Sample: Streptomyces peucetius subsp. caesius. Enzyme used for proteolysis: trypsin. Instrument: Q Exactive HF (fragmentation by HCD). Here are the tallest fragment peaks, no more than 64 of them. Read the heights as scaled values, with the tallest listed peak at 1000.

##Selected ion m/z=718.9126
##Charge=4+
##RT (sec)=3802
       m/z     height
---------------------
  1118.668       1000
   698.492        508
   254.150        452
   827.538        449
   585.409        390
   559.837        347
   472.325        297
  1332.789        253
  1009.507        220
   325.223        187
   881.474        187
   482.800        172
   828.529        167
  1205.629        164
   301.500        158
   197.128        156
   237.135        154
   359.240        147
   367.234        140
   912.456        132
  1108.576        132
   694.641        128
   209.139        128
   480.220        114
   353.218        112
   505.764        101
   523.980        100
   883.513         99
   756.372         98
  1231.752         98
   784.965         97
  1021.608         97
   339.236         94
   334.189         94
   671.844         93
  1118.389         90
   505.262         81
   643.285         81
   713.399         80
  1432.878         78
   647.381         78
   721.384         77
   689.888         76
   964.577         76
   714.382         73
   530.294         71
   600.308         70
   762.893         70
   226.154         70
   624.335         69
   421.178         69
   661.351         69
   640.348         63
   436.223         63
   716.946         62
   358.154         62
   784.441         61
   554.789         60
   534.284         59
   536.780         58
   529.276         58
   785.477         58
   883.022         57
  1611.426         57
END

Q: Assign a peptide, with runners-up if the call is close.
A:
- VPGVLYGHGIDPVHVTLPGHELLLALR (0.99)

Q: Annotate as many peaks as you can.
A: b2+ = 197.128, int(VH-CO) = 209.139, a3+ = 226.154, int(VH) = 237.135, b3+ = 254.150, a4+ = 325.223, int(PVH) = 334.189, b4+ = 353.218, y3+ = 359.240, int(PGVL) = 367.234, y4+ = 472.325, y8++ = 482.800, int(PGVLY) = 530.294, b11++ = 554.789, y10++ = 559.837, y5+ = 585.409, y6+ = 698.492, b14++ = 721.384, y14++ = 784.965, y7+ = 827.538, y16++ = 883.022, y9+ = 1021.608, b11+ = 1108.576, y10+ = 1118.668, b12+ = 1205.629, y11+ = 1231.752, y12+ = 1332.789

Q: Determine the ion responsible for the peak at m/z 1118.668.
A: You are looking at y10+ at m/z 1118.668, which corresponds to the last 10 residues (PGHELLLALR), charge 1+.

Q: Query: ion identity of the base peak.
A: That peak, m/z 1118.668, is y10+: the last 10 residues (PGHELLLALR), charge 1+.

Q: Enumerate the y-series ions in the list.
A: y3, y4, y5, y6, y7, y8, y9, y10, y11, y12, y14 and y16.